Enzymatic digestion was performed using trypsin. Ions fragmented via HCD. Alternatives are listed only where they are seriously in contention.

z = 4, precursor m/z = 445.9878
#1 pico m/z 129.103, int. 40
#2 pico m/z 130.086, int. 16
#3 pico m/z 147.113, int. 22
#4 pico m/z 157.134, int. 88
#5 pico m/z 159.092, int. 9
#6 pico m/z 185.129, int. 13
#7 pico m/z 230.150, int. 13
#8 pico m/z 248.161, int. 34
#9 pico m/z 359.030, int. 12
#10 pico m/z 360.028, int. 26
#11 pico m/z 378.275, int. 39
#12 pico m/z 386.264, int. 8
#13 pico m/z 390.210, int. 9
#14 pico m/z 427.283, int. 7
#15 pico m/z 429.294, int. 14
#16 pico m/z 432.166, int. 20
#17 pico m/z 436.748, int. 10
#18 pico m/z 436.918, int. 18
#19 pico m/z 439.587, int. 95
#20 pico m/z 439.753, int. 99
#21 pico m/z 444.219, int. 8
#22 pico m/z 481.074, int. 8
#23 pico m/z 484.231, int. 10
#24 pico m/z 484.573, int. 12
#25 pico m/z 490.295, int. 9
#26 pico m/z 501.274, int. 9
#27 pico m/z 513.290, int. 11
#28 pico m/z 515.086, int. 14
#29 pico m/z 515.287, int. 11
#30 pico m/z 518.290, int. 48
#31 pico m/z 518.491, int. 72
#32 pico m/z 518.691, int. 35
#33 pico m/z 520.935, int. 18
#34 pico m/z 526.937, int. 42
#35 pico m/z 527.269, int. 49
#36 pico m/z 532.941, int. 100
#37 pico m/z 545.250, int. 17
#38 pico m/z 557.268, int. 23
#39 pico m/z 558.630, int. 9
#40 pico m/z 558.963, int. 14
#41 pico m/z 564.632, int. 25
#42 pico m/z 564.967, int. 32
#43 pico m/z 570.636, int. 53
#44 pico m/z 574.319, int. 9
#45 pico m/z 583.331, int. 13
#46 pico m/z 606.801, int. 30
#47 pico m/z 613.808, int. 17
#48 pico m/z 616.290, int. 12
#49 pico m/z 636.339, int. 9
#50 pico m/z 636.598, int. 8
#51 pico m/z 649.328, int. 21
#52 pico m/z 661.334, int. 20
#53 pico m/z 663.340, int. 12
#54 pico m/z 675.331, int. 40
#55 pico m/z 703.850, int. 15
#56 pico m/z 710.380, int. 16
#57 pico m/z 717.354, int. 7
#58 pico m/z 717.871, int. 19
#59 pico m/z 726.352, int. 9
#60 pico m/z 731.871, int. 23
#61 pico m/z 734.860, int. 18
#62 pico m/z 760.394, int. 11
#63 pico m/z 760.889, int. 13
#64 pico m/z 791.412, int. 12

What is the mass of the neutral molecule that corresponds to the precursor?
1779.922 Da. Working: subtract the proton mass 1.00728 from the m/z, then multiply by 4.

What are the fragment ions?
147.113 (y1), 248.161 (y2), 710.380 (y6), 583.331 (y9++), 532.941 (y12+++), 570.636 (y13+++), 185.129 (b2), 616.290 (b5), 390.210 (b9+++), 649.328 (b10++), 129.103 (y1-H2O), 130.086 (y1-NH3), 230.150 (y2-H2O), 574.319 (y9-H2O++), 484.231 (b4-NH3), 527.269 (b8-H2O++), 157.134 (a2), 432.166 (C[Carbamidomethyl]RD internal), 545.250 (LC[Carbamidomethyl]RD internal), 159.092 (W immonium)

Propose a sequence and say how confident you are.
ALC[Carbamidomethyl]RDWLRPEVHTK (0.99)

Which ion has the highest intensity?
You are looking at y12+++ at m/z 532.941, which corresponds to the last 12 residues (CRDWLRPEVHTK), charge 3+.

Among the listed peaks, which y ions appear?
y1, y2, y6, y9, y12 and y13.

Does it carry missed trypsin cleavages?
1 missed, following R4.